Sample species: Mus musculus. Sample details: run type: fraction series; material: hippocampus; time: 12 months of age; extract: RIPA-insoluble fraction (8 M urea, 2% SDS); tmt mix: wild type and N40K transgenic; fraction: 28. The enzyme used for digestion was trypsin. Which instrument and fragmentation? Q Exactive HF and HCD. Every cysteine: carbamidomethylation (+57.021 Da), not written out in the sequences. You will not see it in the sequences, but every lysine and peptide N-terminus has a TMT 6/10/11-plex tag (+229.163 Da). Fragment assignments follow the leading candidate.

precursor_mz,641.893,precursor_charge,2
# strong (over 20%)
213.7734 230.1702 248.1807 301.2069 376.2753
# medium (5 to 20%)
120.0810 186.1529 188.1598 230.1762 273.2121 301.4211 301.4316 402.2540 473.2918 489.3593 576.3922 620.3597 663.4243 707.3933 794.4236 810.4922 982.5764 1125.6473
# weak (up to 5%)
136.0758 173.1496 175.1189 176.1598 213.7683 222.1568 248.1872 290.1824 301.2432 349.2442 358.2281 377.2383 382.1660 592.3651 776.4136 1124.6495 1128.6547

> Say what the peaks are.
120.0810 imm F, 230.1702 whole tag, 273.2121 a1, 301.2069 b1, 376.2753 y1, 402.2540 b2, 473.2918 b3, 489.3593 y2, 576.3922 y3, 592.3651 a4, 620.3597 b4, 663.4243 y4, 707.3933 b5, 776.4136 b6-H2O, 794.4236 b6, 810.4922 y5, 982.5764 y7

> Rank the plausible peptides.
ATAFSSLK
Certainty: confident

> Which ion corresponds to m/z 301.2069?
The signal at m/z 301.2069 corresponds to b1, namely the first residue (A), charge 1+.

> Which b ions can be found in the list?
b1, b2, b3, b4, b5 and b6.